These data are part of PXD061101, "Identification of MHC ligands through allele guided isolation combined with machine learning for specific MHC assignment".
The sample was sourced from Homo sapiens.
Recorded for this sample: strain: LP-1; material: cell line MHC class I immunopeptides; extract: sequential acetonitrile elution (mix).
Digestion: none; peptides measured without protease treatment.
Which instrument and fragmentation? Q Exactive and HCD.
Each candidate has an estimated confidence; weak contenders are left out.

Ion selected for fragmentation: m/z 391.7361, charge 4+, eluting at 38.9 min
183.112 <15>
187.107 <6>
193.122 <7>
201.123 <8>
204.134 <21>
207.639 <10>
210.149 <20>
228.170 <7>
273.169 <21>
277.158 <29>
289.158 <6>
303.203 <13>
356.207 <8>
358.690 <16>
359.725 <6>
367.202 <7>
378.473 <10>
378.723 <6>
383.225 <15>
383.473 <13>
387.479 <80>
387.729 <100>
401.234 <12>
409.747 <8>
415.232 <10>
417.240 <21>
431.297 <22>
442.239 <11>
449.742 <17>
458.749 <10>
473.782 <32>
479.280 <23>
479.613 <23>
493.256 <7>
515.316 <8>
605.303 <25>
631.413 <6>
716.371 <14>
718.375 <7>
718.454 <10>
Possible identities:
* KGRLDYLSSLKVKG [very strong]
PTMs: none
Elemental formula: C70H122N20O20
Calculated mass: 1562.9144 Da
Precursor error: +0.6 ppm
Explained intensity: 63%
Backbone bonds with an ion: 7 of 13
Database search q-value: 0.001
Organism: Homo sapiens
Measured neutral mass: 1562.915 Da
Residues the ladder does not order: G2-Y6, S9-L10, K13-G14
Peak labels:
* 183.11 = internal LS-H2O
* 187.11 = y2-NH3
* 201.12 = internal LS
* 204.13 = y2
* 207.64 = y4-NH3 2+
* 228.17 = internal KV
* 277.16 = b5-NH3 2+
* 303.20 = y3
* 358.69 = b6-NH3 2+
* 359.73 = y7 2+
* 367.20 = b6 2+
* 387.48 = prec-NH3 4+
* 387.73 = prec-NH3 4+ iso1
* 415.23 = b7-NH3 2+
* 431.30 = y4
* 442.24 = internal GRLD
* 458.75 = b8-NH3 2+
* 479.28 = y13 3+
* 479.61 = y13 3+ iso1
* 631.41 = y6
* 716.37 = b6-NH3